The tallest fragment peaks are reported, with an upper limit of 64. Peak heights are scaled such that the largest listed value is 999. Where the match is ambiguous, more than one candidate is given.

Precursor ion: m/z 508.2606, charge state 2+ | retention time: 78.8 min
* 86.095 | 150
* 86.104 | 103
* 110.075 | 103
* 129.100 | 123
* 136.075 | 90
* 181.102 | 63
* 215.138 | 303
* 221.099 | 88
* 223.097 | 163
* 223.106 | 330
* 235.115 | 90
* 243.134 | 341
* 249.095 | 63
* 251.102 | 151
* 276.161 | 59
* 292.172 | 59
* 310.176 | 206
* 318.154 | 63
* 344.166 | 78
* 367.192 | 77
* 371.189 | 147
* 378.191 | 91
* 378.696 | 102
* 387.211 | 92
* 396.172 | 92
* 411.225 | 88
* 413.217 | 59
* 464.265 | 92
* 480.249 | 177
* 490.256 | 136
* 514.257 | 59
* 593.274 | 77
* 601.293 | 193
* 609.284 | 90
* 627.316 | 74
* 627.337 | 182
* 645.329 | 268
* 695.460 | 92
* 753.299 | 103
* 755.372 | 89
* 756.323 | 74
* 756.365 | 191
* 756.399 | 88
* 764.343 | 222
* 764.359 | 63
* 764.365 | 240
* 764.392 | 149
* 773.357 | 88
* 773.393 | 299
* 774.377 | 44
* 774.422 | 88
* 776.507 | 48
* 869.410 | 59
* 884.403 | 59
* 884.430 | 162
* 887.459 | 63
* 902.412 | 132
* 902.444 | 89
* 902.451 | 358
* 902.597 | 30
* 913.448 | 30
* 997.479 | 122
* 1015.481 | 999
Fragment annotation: y2 +YK = 310.176, y3 +T = 411.225, y5 +HP = 645.329, y6 +Q = 773.393, y7 +E = 902.444, b2 +IE = 243.134, b3 +Q = 371.189, b7 = 869.410, y5-H2O = 627.316, y6-H2O = 755.372, y6-NH3 = 756.365, y6-H2O++ = 378.191, y7-H2O = 884.430, a2 = 215.138, Imm-L/I = 86.095, Imm-Y = 136.075
Best match: IEQHPTYK
Confidence: 0.98
Other possibilities: none
Chemical formula: C46H70N12O14; Calculated mass: 1014.5134 Da; Precursor mass error: -6.7 ppm; Bond coverage: 6 of 7; Precursor neutral mass: 1014.507 Da; Residues the ladder does not order: H4-P5

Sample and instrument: Conditions of this sample: organism: Helicobacter pylori. The peptides come from proteins digested with trypsin.